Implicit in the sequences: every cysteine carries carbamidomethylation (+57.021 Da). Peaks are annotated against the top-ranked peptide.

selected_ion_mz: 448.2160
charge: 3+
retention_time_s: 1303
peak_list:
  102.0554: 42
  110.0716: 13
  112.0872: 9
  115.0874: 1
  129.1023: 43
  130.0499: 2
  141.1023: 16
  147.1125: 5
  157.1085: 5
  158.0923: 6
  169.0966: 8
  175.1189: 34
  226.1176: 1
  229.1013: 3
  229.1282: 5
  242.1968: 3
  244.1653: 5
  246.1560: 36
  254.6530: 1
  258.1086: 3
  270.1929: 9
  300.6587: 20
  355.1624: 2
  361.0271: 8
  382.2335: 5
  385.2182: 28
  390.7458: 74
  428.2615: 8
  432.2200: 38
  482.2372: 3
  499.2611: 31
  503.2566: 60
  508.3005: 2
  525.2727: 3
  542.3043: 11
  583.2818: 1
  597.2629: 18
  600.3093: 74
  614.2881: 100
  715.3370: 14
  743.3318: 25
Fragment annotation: 175.1189: y1 +R, 246.1560: y2 +A, 432.2200: y4 +GE, 503.2566: y5 +A, 600.3093: y6 +P, 300.6587: y6^2, 270.1929: b2 +RI, 385.2182: b3 +D, 499.2611: b4 +N, 614.2881: b5 +D, 743.3318: b6 +E, 157.1085: y1-H2O, 158.0923: y1-NH3, 229.1282: y2-NH3, 583.2818: y6-NH3, 482.2372: b4-NH3, 597.2629: b5-NH3, 242.1968: a2, 715.3370: a6, 141.1023: int(PA-CO), 169.0966: int(PA), 226.1176: int(PAG), 258.1086: int(AGE), 355.1624: int(EPAG), 102.0554: imm E, 112.0872: imm R-NH3
Top candidate: RIDNDEPAGEAR
Confidence in the match: confident, 99%
Not ruled out: -
Modified residues: none
Molecular formula: C53H87N19O22
Theoretical neutral mass: 1341.6273 Da
Observed mass: 1341.626 Da

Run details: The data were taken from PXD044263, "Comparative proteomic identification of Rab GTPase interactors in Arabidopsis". Taxon: Arabidopsis thaliana. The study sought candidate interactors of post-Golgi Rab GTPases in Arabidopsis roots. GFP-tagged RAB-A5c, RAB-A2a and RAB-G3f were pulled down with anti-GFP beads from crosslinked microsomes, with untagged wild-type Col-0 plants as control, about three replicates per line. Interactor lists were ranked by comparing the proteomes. Experimental condition: strain: Col-0; material: roots; treatment: naphthyl acetic acid; dose: 5 µM; time: 3 days after treatment (17 days growth); medium: 0.3x Murashige and Skoog, 1% sucrose, liquid; extract: anti-GFP co-immunoprecipitation of crosslinked microsomes. Protein cleavage by trypsin. Spectra were acquired on Q Exactive.